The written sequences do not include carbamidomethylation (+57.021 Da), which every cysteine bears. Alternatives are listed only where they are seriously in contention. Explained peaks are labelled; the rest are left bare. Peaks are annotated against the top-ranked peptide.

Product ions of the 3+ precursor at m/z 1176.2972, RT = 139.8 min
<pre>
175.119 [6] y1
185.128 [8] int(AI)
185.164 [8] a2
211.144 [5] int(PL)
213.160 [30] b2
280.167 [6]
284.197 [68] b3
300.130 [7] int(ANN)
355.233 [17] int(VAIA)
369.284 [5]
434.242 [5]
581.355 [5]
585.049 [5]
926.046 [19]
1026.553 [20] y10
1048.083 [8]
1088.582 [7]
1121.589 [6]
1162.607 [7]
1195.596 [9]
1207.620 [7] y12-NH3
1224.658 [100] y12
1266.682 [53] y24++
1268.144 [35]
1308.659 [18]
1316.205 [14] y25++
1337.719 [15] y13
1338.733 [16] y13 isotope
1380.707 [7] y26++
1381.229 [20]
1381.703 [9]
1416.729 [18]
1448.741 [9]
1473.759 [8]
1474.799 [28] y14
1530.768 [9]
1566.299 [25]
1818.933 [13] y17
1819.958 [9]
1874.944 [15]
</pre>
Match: IVAIANNAEVPLFGLADCAIHLPTPPEVIAGSTR 90%
Intensity explained: 62% | Cleavages seen: 11 of 33 | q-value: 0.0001 | Source protein: Glucokinase regulator-related protein (SPO1840, Q5LSC8) | Position in protein: 156-189 | Taxon: Ruegeria pomeroyi | Neutral mass: 3525.870 Da

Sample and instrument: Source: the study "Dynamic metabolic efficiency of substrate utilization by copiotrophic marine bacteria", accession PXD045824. Organisms in this study: Alteromonas macleodii and Ruegeria pomeroyi DSS-3. The sample: strain: DSS-3; material: cells; medium: acetate. Digestion of the proteins employed trypsin. The data come from Orbitrap Fusion.